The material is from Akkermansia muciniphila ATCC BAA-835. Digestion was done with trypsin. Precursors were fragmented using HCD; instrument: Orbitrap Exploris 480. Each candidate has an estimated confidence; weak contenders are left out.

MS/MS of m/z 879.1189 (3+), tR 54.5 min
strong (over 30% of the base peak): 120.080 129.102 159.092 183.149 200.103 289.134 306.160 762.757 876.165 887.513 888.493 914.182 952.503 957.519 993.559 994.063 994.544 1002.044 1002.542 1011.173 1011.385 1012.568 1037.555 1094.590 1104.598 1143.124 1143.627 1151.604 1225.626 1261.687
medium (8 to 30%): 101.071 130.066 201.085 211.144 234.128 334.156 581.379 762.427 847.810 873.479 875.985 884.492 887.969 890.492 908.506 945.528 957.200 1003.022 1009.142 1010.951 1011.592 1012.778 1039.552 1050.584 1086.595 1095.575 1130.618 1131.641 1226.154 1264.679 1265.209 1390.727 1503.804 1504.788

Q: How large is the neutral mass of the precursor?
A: Multiplying (m/z − 1.00728) by 3 gives a neutral mass of 2634.335 Da.

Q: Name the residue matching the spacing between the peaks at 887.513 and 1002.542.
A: The match is aspartate (D): gap 115.029, residue mass 115.027.

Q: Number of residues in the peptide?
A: Peptide length = 23 residues.

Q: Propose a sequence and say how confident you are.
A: WFNNAVEATVLEMKDGTLWALAR, 0.99

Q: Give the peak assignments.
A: 120.080: F immonium, 159.092: W immonium, 306.160: a2+, 334.156: b2+, 887.513: y8+, 887.969: y16++, 952.503: y17++, 1002.044: y18++, 1002.542: y9+, 1037.555: y19++, 1094.590: y20++, 1130.618: y10+, 1151.604: y21++, 1261.687: y11+, 1390.727: y12+, 1503.804: y13+

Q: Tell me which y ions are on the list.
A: y8, y9, y10, y11, y12, y13, y16, y17, y18, y19, y20 and y21.